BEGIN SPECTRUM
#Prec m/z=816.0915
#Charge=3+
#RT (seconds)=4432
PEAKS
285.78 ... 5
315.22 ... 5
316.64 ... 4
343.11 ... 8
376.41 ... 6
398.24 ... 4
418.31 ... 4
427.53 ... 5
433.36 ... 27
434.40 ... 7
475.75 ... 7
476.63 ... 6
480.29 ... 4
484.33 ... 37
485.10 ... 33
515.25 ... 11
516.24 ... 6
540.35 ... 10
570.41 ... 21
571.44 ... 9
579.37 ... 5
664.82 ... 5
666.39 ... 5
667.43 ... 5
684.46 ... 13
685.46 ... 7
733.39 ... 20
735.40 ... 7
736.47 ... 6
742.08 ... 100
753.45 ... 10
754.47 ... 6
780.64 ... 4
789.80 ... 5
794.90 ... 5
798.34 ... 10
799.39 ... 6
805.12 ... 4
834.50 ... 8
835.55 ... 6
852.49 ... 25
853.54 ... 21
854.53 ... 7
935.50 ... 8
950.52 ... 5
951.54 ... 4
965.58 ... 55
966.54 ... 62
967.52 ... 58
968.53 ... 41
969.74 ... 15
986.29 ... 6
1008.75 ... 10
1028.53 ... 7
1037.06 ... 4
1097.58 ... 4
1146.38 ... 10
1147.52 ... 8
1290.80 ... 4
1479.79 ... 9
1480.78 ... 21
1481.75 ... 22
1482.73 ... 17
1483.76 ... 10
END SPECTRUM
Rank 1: (+229.16)-YSVSSVLPGC(+57.02)AEPWNHGK(+229.16) - 0.99
Elemental formula: C104[13C]8H170N26[15N]2O31S
Theoretical neutral mass: 2445.2517 Da
Error: +0.4 ppm
Explained intensity: 35%
Backbone bonds with an ion: 10 of 17
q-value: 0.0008
Protein's organism: Homo sapiens
Fragment assignments:
mz,ion
376.41,y1
433.36,y2
570.41,y3
285.78,y3²⁺
684.46,y4
484.33,y6²⁺
1481.75,y11
798.34,y12²⁺
480.29,b2
579.37,b3
753.45,b5
852.49,b6
965.58,b7
1479.79,b12
950.52,y6-NH3
735.40,b5-H2O
834.50,b6-H2O
434.40,y2 isotope
571.44,y3 isotope
685.46,y4 isotope
754.47,b5 isotope
1482.73,y11 isotope

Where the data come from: Sample origin: Homo sapiens. Exploratory study of the host proteome in bronchoalveolar lavage fluid supernatant from tuberculosis patients, comparing active pretreatment TB cases with clinically cured patients at the end of standard 6-month therapy (one of whom later relapsed). All ten patient samples were multiplexed in a single TMT 10-plex set and fractionated into 10 fractions before LC-MS. Digestion protease: trypsin. Spectra were acquired by CID fragmentation; the instrument was Orbitrap Fusion Lumos. The fragment scans are low resolution (about ±0.5 m/z).